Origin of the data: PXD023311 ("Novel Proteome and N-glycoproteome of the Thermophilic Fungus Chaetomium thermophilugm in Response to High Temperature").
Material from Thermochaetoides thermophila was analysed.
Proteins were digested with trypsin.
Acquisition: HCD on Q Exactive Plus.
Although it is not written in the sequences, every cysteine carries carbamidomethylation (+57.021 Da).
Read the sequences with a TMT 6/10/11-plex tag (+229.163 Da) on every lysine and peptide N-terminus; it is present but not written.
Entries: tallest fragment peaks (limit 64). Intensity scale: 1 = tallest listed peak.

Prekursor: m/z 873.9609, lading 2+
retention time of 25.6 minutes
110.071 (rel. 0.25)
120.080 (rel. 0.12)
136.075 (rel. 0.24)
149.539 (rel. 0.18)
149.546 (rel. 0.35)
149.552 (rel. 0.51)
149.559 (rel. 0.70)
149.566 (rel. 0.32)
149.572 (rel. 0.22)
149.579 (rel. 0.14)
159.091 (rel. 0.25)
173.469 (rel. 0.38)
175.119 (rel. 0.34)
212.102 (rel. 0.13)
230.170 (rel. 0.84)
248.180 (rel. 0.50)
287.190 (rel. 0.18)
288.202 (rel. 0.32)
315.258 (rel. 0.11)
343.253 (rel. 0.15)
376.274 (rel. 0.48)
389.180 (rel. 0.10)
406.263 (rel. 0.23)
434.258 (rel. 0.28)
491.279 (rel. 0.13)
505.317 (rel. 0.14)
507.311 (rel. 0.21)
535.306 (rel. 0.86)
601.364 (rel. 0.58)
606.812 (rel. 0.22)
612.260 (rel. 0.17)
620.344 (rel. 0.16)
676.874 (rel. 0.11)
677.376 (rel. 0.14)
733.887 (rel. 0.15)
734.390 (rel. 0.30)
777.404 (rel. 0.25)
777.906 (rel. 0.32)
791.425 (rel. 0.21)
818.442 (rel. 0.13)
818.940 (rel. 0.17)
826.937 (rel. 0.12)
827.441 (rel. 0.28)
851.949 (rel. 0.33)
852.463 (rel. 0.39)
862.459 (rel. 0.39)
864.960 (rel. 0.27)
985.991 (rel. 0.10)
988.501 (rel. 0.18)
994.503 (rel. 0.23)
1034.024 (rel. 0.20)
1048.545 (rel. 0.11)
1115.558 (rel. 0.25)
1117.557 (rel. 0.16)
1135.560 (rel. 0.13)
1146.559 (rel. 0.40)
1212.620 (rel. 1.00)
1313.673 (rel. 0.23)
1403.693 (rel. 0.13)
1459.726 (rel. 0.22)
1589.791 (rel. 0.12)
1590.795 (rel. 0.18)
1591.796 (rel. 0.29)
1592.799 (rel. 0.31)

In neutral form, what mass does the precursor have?
The neutral mass is 1745.907 Da, from (m/z − 1.00728) × 2.

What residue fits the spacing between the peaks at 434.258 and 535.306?
Gap 101.048: threonine (T), residue mass 101.048.

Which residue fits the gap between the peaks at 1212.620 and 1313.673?
Subtraction gives 101.053, which matches the residue mass of threonine (T) (101.048).

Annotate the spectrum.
{"immonium F": 120.080, "y1": 175.119, "whole tag": 230.170, "b1": 287.190, "y2": 288.202, "a2": 406.263, "b2": 434.258, "a3": 507.311, "b3": 535.306, "y5": 601.364, "y11++": 606.812, "int PPSQSD": 612.260, "precursor-H2O++": 864.960, "y10": 1115.558, "b9": 1146.559, "y11": 1212.620, "y12": 1313.673, "b12": 1459.726}

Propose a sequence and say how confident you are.
GFTPPSQSDLAELR - very high

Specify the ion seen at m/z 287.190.
Assignment for m/z 287.190: b1, i.e. the first residue (G), charge 1+.

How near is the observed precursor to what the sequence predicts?
Error -4.5 ppm vs. calculated m/z 873.9648.